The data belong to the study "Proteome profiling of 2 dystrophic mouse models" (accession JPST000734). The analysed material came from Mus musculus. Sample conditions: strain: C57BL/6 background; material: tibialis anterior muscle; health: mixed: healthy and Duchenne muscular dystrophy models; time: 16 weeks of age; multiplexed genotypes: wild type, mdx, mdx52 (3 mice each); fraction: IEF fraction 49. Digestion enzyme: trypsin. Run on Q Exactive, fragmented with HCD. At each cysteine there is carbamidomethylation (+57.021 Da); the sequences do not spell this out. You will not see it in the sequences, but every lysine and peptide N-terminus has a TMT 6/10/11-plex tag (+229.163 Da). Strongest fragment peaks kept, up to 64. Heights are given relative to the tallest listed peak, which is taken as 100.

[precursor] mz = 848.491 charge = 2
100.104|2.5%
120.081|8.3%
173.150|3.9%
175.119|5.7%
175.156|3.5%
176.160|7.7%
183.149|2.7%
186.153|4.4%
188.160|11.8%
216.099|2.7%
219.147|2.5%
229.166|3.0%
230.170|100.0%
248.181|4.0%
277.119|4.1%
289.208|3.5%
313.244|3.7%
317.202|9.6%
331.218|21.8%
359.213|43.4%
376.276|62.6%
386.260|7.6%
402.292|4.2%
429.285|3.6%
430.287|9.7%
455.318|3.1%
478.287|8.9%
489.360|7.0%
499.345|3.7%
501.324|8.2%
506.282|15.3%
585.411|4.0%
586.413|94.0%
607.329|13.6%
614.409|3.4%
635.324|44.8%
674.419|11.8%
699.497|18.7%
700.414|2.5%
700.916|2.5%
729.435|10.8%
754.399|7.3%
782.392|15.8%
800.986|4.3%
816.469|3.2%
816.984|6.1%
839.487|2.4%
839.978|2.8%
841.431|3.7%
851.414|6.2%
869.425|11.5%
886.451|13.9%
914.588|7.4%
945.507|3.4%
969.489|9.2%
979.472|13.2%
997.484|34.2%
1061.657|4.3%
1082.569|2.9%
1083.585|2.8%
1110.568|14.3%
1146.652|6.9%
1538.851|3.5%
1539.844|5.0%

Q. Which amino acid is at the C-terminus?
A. Lysine (K).

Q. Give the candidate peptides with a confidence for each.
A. EFEFSQLPLK
How sure: almost certain, 99%

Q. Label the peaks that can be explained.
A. imm F = 120.081 | int. SQ = 216.099 | whole tag = 230.170 | int. FE = 277.119 | a1 = 331.218 | b1 = 359.213 | y1 = 376.276 | a2 = 478.287 | y2 = 489.360 | b2 = 506.282 | y3 = 586.413 | a3 = 607.329 | b3 = 635.324 | y4 = 699.497 | a4 = 754.399 | b4 = 782.392 | prec-H2O²⁺ = 839.487 | prec-NH3²⁺ = 839.978 | a5 = 841.431 | b5-H2O = 851.414 | b5 = 869.425 | y6 = 914.588 | a6 = 969.489 | b6-H2O = 979.472 | b6 = 997.484 | y7 = 1061.657 | a7 = 1082.569 | b7 = 1110.568

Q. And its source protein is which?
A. Signal recognition particle receptor subunit beta (Srprb, P47758), residues 229 to 238.

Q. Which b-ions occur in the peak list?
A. b1, b2, b3, b4, b5, b6 and b7.

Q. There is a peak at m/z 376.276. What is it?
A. You are looking at y1 at m/z 376.276, which corresponds to the last residue (K), charge 1+.

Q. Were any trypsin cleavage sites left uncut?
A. None present.